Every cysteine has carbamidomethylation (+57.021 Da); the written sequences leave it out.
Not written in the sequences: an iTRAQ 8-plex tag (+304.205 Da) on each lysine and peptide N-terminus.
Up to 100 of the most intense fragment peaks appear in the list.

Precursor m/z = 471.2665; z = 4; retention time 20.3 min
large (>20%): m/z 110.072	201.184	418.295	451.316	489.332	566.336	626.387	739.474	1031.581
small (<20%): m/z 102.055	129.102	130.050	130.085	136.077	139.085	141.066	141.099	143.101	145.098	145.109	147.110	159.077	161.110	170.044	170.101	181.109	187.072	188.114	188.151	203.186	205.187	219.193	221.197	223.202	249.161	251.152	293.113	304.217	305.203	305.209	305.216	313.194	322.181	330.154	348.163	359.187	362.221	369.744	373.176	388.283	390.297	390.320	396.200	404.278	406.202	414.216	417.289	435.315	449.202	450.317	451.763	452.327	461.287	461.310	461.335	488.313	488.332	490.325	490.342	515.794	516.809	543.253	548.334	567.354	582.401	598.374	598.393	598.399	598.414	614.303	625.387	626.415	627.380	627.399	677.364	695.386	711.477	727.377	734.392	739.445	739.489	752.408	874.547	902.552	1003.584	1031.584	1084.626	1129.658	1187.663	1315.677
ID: LAHLYEVGEDK
Estimated confidence: confident, 99%
Could also be: nothing close
Chemical formula: C71[13C]14H136N20[15N]2O25 | Theoretical neutral mass: 1881.0457 Da | Mass error: -4.7 ppm | Bond coverage: 10 of 10 | Neutral mass: 1881.037 Da
Assignments:
102.055 → immonium E
110.072 → immonium H
136.077 → immonium Y
159.077 → internal GE-28
187.072 → internal GE
251.152 → internal HL
293.113 → internal YE
305.209 → intact tag
322.181 → internal AHL
390.297 → a1
406.202 → internal LYE
414.216 → internal HLY
418.295 → b1
449.202 → internal YEVG
451.316 → y1
451.763 → b5^2
452.327 → y1 isotope
461.335 → a2
489.332 → b2
490.342 → b2 isotope
543.253 → internal HLYE
548.334 → y2-18
566.336 → y2
598.399 → a3
626.387 → b3
627.380 → b3 isotope
627.399 → b3 isotope
677.364 → y3-18
695.386 → y3
711.477 → a4
734.392 → y4-18
739.474 → b4
752.408 → y4
874.547 → a5
902.552 → b5
1003.584 → a6
1031.584 → b6
1187.663 → b8

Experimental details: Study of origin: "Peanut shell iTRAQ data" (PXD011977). organism=Arachis hypogaea. Digestion enzyme: trypsin. Spectrometer: TripleTOF 5600.